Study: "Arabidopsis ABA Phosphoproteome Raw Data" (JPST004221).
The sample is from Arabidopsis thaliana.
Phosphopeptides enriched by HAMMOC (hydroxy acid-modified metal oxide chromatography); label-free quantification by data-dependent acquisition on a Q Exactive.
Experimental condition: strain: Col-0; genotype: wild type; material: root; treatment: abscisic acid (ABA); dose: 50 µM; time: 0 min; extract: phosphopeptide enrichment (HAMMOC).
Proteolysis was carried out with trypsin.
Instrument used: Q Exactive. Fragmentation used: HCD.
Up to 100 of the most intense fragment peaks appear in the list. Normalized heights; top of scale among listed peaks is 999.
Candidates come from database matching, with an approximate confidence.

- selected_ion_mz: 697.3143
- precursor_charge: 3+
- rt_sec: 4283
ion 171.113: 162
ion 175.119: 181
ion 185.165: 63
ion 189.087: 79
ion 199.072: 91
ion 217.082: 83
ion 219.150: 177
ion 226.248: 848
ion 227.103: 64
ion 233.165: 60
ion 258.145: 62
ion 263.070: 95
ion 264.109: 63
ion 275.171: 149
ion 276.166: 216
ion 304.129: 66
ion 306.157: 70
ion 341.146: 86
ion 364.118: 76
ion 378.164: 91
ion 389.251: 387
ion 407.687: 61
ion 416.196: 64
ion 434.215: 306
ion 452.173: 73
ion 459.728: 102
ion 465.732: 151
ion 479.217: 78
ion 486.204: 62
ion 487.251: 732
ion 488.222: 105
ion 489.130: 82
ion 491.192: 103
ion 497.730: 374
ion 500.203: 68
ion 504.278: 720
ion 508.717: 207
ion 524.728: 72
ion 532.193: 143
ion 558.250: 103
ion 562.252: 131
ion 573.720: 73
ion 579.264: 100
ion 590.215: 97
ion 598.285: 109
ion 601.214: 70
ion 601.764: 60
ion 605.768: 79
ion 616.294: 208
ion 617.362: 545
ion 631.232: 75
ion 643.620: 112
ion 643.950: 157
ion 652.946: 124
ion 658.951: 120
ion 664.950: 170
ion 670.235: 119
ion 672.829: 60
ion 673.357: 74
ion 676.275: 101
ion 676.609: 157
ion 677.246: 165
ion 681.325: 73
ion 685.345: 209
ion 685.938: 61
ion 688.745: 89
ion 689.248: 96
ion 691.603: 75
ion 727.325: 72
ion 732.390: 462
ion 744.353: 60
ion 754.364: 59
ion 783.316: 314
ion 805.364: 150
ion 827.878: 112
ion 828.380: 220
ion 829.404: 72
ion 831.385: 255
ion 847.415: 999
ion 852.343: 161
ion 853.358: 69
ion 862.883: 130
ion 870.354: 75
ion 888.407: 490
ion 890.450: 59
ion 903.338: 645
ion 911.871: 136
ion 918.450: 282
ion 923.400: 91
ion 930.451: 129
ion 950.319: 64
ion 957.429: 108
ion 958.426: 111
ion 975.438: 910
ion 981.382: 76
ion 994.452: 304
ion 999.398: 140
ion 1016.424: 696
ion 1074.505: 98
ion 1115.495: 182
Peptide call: S(+79.97)VHWSPELVSGSQEPDQK
Certainty: 0.65
Lower-ranked matches: SVHWS(+79.97)PELVSGSQEPDQK (confidence 0.30)
Localization is not certain.
Peak annotations (top candidate): y2-NH3 = 258.145; y2 = 275.171; b3-H3PO4 = 306.157; int PDQ = 341.146; y7-NH3++ = 407.687; y7++ = 416.196; b7++ = 452.173; b8-H3PO4++ = 459.728; y9-H2O++ = 479.217; y4 = 487.251; y9++ = 488.222; b8++ = 508.717; b9++ = 558.250; b5-H3PO4 = 579.264; b4 = 590.215; y5-H2O = 598.285; b10++ = 601.764; y5 = 616.294; b5 = 677.246; y6-NH3 = 727.325; y6 = 744.353; b7-H3PO4 = 805.364; y7 = 831.385; y8 = 888.407; b7 = 903.338; b8-H3PO4 = 918.450; y9-H2O = 957.429; y9-H2O iso1 = 958.426; y9 = 975.438; b8 = 1016.424; y10 = 1074.505; b9 = 1115.495